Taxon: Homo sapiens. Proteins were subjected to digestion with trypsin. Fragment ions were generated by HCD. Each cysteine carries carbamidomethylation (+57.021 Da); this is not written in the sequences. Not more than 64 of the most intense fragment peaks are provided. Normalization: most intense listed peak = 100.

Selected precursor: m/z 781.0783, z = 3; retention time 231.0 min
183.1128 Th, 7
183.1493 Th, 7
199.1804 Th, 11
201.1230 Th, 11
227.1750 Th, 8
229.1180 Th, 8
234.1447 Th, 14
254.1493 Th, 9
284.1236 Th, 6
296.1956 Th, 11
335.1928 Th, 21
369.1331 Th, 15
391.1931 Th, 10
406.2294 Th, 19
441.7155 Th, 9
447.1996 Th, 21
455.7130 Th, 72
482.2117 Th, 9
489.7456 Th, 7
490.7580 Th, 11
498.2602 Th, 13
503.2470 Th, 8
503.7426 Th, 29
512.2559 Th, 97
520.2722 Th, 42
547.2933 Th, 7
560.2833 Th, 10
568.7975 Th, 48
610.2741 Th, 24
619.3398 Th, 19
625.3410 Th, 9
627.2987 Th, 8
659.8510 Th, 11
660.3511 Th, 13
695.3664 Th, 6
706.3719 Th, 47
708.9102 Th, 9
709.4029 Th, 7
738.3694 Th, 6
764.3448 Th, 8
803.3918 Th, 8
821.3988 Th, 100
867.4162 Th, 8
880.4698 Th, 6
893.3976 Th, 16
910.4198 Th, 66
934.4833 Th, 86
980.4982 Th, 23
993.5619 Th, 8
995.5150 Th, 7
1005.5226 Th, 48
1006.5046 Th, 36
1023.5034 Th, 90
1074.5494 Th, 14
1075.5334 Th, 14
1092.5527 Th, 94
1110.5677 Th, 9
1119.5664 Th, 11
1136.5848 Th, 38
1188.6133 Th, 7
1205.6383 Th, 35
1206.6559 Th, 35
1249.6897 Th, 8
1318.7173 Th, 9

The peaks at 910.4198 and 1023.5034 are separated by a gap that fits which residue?
Delta = 113.0836; match: leucine or isoleucine (L/I) (residue mass 113.0841).

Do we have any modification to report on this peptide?
Yes: carbamylation on K6.

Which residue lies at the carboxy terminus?
Lysine (K).

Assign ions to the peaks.
y2 at 234.14, y3 at 335.19, y4 at 406.23, y5 at 520.27, y6 at 619.34, y7 at 706.37, y8 at 821.40, y9 at 934.48, y10 at 1005.52, y11 at 1092.55, y12 at 1205.64, y13 at 1318.72, b3 at 369.13, b5 at 610.27, b6^2+ at 391.19, b7 at 910.42, b7^2+ at 455.71, b8 at 1023.50, b8^2+ at 512.26, b9 at 1136.58, b9^2+ at 568.80, b10^2+ at 625.34, y5-NH3 at 503.25, y8-H2O at 803.39, y11-H2O at 1074.55, y11-NH3 at 1075.53, y12-NH3 at 1188.61, b6-NH3 at 764.34, b7-NH3 at 893.40, b7-NH3^2+ at 447.20, b8-NH3^2+ at 503.74, b9-NH3 at 1119.57, b9-NH3^2+ at 560.28, b11-H2O^2+ at 659.85, b12-H2O^2+ at 695.37, b18-NH3^2+ at 995.52, internal LS-H2O at 183.11, internal LL-CO at 199.18, internal LS at 201.12, internal LL at 227.18, internal ID at 229.12, b11-H2O^2+ M+1 at 660.35

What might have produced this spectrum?
1) CAHLQK(carb)ELLLSAIDSVNATSK	0.98